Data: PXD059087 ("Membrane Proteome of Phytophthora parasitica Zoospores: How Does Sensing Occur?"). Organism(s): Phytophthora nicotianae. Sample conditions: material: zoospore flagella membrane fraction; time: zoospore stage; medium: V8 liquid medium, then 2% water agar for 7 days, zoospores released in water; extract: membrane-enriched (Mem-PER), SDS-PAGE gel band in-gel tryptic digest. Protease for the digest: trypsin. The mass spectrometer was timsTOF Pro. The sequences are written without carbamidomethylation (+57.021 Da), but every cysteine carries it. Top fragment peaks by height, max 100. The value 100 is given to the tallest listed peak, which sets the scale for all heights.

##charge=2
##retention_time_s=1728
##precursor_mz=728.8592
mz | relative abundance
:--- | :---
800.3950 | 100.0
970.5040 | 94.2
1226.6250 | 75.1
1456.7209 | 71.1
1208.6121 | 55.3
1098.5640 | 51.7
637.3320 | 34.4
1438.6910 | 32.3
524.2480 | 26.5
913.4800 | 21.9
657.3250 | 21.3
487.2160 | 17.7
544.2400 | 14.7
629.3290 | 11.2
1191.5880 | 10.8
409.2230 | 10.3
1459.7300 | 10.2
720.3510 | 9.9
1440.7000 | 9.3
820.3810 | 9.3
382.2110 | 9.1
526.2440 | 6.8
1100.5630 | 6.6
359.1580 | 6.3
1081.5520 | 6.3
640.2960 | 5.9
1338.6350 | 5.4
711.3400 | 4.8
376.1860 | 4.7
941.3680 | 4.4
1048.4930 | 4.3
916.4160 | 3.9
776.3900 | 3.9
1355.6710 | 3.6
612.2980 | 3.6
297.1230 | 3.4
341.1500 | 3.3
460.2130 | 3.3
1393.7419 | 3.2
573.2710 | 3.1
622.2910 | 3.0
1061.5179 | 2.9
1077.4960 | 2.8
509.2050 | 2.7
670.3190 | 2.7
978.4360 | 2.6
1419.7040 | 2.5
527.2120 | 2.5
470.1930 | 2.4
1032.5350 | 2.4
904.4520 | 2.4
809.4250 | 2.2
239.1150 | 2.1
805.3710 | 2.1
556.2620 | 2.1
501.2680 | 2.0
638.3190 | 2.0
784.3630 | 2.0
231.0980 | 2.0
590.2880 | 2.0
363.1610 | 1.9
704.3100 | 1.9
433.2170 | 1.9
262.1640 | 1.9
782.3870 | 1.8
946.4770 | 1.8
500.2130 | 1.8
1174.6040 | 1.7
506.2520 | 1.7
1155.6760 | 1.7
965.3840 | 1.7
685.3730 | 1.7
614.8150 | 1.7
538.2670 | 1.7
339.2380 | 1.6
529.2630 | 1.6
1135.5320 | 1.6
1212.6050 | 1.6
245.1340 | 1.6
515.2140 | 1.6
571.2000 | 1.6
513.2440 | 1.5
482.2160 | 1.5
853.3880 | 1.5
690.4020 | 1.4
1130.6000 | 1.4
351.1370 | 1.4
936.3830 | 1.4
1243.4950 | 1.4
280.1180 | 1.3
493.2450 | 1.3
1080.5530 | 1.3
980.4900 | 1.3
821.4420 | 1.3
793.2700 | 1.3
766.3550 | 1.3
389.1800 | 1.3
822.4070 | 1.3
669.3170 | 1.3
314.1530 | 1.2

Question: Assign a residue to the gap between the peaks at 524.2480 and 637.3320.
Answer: The residue matching the gap of 113.0840 is leucine or isoleucine (L/I), residue mass 113.0841.

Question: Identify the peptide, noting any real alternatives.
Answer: TEQQGIYLDFSR, 0.99

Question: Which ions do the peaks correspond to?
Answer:
409.2230 → y3
524.2480 → y4
637.3320 → y5
800.3950 → y6
913.4800 → y7
970.5040 → y8
1098.5640 → y9
1226.6250 → y10
1355.6710 → y11
231.0980 → b2
359.1580 → b3
487.2160 → b4
544.2400 → b5
657.3250 → b6
820.3810 → b7
1048.4930 → b9
782.3870 → y6-H2O
1080.5530 → y9-H2O
1208.6121 → y10-H2O
1338.6350 → y11-NH3
341.1500 → b3-H2O
470.1930 → b4-NH3
527.2120 → b5-NH3
640.2960 → b6-NH3
629.3290 → a6
720.3510 → p-NH3²⁺
1456.7209 → p
376.1860 → int LDF

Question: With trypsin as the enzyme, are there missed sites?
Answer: None present.